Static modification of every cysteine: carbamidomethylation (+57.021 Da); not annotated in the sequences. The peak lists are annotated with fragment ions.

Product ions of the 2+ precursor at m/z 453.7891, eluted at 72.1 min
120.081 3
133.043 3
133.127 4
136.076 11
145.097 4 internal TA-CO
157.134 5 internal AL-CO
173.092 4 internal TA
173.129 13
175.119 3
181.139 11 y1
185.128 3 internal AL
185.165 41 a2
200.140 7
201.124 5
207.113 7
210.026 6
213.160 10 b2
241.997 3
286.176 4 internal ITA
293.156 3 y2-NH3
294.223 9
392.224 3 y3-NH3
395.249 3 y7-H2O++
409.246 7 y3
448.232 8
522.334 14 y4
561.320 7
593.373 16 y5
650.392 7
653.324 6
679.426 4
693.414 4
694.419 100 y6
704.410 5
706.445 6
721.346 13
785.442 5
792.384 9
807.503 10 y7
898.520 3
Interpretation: VITALVER(+6) [firm, 99%]
Matched intensity: 61% | Bond coverage: 6 of 7 | Protein match: Kinesin-like protein KIF11 (KIF11, P52732) | Position in protein: 298-305 | Neutral mass: 905.564 Da | Order not fixed by the main ion series: V6-E7

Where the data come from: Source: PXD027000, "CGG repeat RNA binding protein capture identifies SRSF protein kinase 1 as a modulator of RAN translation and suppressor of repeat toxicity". Species sampled: Homo sapiens. Enzymatic digestion was performed using trypsin. Run on Orbitrap Fusion, fragmented with HCD.